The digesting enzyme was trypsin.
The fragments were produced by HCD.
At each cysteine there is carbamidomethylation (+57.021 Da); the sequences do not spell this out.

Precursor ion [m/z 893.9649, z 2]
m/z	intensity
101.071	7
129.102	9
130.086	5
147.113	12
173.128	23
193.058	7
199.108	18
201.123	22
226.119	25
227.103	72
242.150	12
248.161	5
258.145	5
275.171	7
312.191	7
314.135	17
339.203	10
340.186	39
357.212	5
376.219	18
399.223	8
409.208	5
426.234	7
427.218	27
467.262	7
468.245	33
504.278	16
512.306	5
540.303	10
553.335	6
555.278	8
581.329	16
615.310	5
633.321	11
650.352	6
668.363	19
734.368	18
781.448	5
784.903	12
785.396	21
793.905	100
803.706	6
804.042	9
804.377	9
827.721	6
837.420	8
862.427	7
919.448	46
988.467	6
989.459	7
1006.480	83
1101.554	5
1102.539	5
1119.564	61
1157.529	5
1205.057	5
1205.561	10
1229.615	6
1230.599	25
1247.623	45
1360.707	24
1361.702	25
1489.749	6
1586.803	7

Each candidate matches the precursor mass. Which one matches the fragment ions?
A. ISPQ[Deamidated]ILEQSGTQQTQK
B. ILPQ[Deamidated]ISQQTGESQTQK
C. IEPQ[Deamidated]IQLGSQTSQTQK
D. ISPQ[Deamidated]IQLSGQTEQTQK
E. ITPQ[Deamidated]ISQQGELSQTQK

ISPQ[Deamidated]IQLSGQTEQTQK, labeled D. Totals of matched b and y ions: 13 for A, 7 for B, 6 for C, 21 for D and 6 for E.

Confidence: almost certain
Labelled peaks:
y1: 147.113
y2: 275.171
y3: 376.219
y4: 504.278
y5: 633.321
y6: 734.368
y7: 862.427
y8: 919.448
y9: 1006.480
y10: 1119.564
y11: 1247.623
y12: 1360.707
y13: 1489.749
y14: 1586.803
y14++: 793.905
y15++: 837.420
b2: 201.123
b4: 427.218
b5: 540.303
b6: 668.363
b7: 781.448
y1-H2O: 129.102
y1-NH3: 130.086
y2-NH3: 258.145
y5-H2O: 615.310
y9-H2O: 988.467
y9-NH3: 989.459
y10-H2O: 1101.554
y10-NH3: 1102.539
y11-H2O: 1229.615
y11-NH3: 1230.599
y14-H2O++: 784.903
y14-NH3++: 785.396
b4-H2O: 409.208
b6-H2O: 650.352
a2: 173.128
a4: 399.223
a5: 512.306
internal PQ[Deamidated]-CO: 199.108
internal PQ[Deamidated]: 227.103
internal IQ: 242.150
internal SPQ[Deamidated]: 314.135
internal PQ[Deamidated]I: 340.186
internal PQ[Deamidated]IQ: 468.245
internal PQ[Deamidated]IQL: 581.329
imm(Q): 101.071
y12 iso1: 1361.702